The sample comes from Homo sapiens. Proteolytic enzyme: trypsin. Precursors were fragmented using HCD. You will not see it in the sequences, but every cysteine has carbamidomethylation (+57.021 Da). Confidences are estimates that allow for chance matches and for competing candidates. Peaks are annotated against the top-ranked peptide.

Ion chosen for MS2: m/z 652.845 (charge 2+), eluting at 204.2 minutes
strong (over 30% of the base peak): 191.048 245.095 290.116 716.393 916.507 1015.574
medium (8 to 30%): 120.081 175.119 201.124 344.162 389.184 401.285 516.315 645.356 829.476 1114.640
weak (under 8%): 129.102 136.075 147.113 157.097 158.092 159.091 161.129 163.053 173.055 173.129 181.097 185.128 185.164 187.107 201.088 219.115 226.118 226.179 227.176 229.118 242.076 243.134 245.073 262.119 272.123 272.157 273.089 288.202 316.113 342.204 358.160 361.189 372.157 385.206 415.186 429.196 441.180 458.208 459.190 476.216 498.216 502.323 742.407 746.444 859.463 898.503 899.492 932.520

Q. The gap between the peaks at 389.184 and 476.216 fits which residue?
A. It works out to 87.032, which fits serine (S) (residue mass 87.032).

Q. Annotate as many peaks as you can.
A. 175.119: y1+, 288.202: y2+, 401.285: y3+, 516.315: y4+, 645.356: y5+, 716.393: y6+, 829.476: y7+, 916.507: y8+, 1015.574: y9+, 1114.640: y10+, 191.048: b1+, 290.116: b2+, 389.184: b3+, 476.216: b4+, 158.092: y1-NH3+, 898.503: y8-H2O+, 226.118: b2-CH4SO+, 458.208: b4-H2O+, 163.053: a1+, 262.119: a2+, 361.189: a3+, 173.129: int. SI-CO, 185.128: int. IA, 187.107: int. VS, 201.088: int. AE, 201.124: int. SI, 227.176: int. LL, 229.118: int. DL, 316.113: int. AED, 358.160: int. EDL, 429.196: int. IAED

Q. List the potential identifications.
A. [Carbamyl]-M[Oxidation]VVSIAEDLLR
Estimated confidence: high